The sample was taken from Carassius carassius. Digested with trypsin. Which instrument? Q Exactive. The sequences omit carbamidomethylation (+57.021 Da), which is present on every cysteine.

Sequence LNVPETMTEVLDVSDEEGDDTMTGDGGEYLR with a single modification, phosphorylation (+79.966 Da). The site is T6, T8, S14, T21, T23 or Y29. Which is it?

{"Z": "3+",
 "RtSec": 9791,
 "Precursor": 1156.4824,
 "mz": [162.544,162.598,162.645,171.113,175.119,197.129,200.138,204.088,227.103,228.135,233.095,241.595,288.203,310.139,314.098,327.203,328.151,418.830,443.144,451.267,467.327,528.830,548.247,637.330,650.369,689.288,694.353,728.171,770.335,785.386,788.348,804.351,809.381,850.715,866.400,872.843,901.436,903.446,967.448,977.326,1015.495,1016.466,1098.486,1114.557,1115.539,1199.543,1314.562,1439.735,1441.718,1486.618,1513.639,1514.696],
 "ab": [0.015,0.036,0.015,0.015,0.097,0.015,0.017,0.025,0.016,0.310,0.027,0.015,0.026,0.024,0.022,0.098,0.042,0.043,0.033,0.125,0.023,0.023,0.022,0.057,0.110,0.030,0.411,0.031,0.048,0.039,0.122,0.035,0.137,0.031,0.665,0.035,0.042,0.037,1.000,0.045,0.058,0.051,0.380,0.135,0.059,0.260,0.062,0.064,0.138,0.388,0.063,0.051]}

On the basis of b(10) at 1114.557 and b(13) at 1441.718, the site that fits is S14, not T8. Checked against y(11) at 1199.543, y(12) at 1314.562 and y(14) at 1486.618: S14 fits, no fit for T21. A modification at S14 accounts for b(7) at 785.386, b(10) at 1114.557 and b(13) at 1441.718, whereas one at T6 does not. Modification site S14, peptide LNVPETMTEVLDVS(+79.97)DEEGDDTMTGDGGEYLR.

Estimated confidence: fairly confident, 95%
Interpreted peaks: 175.12 = y(1), 288.20 = y(2), 451.27 = y(3), 637.33 = y(5), 694.35 = y(6), 809.38 = y(7), 866.40 = y(8), 967.45 = y(9), 1098.49 = y(10), 1199.54 = y(11), 1314.56 = y(12), 1486.62 = y(14), 872.84 = y(16)²⁺, 228.14 = b(2), 327.20 = b(3), 785.39 = b(7), 1114.56 = b(10), 1441.72 = b(13), 200.14 = a(2), 197.13 = internal VP, 227.10 = internal PE, 233.10 = internal TM, 310.14 = internal PET-H2O, 328.15 = internal PET